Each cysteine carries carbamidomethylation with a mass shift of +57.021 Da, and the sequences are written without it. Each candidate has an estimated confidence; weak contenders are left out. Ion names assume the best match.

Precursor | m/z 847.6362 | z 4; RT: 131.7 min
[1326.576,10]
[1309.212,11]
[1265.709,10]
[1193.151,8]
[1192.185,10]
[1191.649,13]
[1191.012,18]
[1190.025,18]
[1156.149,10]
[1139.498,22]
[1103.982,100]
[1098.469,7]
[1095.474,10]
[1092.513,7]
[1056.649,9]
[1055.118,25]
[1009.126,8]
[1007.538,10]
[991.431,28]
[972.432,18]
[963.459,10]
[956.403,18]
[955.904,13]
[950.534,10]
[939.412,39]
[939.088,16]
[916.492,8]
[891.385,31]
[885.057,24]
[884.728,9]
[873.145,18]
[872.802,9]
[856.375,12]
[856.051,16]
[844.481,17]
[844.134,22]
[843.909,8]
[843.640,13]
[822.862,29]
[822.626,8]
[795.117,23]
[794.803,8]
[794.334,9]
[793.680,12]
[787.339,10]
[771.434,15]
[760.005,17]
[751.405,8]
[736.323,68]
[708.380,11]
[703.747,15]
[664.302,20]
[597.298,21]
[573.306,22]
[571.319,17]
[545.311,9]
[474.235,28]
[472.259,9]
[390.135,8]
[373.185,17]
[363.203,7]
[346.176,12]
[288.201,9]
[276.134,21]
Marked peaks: y19++ 1103.98, y19+++ 736.32, y15++ 891.39, y14++ 822.86, y17++ 991.43, b4+ 474.24, y23+++ iso1 885.06, b5+ 573.31, y20++ 1139.50, internal FQ 276.13, y5+ 597.30, y11++ 664.30, y16++ iso1 956.40, y21++ 1190.03, y20+++ 760.01, internal PFQ 373.19, y24+++ 939.09, y16++ 955.90, b3+ 346.18, y21+++ 793.68, y19-NH3++ 1095.47, y13++ 787.34, y23++ 1326.58, y23+++ 884.73, a5+ 545.31, b26+++ 1009.13, b9-H2O+ 1092.51, y3+ 363.20
Best match: TPFQVYSWTAPQAEHAMDCVRAEDAYTSR
How sure: 99%
Modifications: only the fixed ones
Calculated monoisotopic mass: 3386.5085 Da
Precursor error: +2.1 ppm
Matched intensity: 56%
Measured neutral mass: 3386.516 Da
Peptide ends: one end was not made by the enzyme

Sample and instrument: Species listed for the study: Homo sapiens and Mus musculus. The digestion used trypsin. Analysis was carried out on Q Exactive.